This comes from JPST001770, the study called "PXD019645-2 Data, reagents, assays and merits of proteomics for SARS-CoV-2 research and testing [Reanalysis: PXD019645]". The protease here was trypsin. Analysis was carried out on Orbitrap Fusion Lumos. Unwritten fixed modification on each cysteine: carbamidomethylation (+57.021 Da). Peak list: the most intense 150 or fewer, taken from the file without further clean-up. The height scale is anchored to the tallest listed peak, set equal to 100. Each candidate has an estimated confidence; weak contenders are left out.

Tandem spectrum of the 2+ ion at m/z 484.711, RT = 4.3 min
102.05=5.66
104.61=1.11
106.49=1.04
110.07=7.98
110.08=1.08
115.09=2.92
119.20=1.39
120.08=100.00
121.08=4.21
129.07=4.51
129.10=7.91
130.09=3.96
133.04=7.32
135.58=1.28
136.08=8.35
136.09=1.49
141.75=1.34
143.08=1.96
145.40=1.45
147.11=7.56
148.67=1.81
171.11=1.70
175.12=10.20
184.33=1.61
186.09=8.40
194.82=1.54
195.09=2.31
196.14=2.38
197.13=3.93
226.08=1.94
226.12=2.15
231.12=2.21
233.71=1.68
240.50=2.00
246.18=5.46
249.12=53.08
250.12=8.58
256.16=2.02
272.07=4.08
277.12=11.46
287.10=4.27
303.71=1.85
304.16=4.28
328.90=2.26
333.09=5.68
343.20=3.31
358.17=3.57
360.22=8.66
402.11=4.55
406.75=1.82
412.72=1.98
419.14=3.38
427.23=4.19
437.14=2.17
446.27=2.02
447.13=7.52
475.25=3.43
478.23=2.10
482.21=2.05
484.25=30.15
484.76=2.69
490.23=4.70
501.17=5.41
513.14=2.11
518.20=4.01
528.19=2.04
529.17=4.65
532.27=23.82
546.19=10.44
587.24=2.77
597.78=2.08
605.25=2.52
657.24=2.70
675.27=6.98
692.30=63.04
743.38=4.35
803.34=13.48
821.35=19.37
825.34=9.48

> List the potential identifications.
FECGDNVK (0.99)

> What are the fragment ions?
y1 = 147.11, y2 = 246.18, y3 = 360.22, y4 = 475.25, y5 = 532.27, y6 = 692.30, y7 = 821.35, b2 = 277.12, y1-H2O = 129.10, y1-NH3 = 130.09, y3-NH3 = 343.20, y6-NH3 = 675.27, y7-H2O = 803.34, b3-H2O = 419.14, a2 = 249.12, internal-GDN = 287.10, internal-CGD = 333.09, internal-CGDN = 447.13, imm. E = 102.05, imm. F = 120.08, imm. C(cam) = 133.04, imm. F isotope = 121.08